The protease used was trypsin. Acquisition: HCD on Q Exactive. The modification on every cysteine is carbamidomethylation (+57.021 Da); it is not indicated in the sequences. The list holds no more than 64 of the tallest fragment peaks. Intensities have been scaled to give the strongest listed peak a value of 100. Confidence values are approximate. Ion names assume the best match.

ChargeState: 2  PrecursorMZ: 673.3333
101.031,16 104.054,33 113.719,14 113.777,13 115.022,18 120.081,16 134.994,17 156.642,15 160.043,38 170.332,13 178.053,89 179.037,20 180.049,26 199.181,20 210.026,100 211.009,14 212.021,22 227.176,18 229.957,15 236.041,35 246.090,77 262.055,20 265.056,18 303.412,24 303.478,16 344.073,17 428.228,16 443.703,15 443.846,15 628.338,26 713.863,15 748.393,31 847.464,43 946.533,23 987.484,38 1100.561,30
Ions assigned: 428.228 -> y4 | 628.338 -> y6 +SI | 987.484 -> y9 +DLM | 1100.561 -> y10 +I | 246.090 -> b2 +MN | 104.054 -> immonium M
Peptide call: MNIDLMSISGHK, 90%
Modifications: none | Chemical formula: C56H96N16O18S2 | Precursor mass error: -0.7 ppm | Share of listed intensity explained: 23% | Backbone bonds with an ion: 4 of 11 | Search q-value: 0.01 | Order not shown by the fragments: M1-N2, D4-M6, S7-I8, S9-K12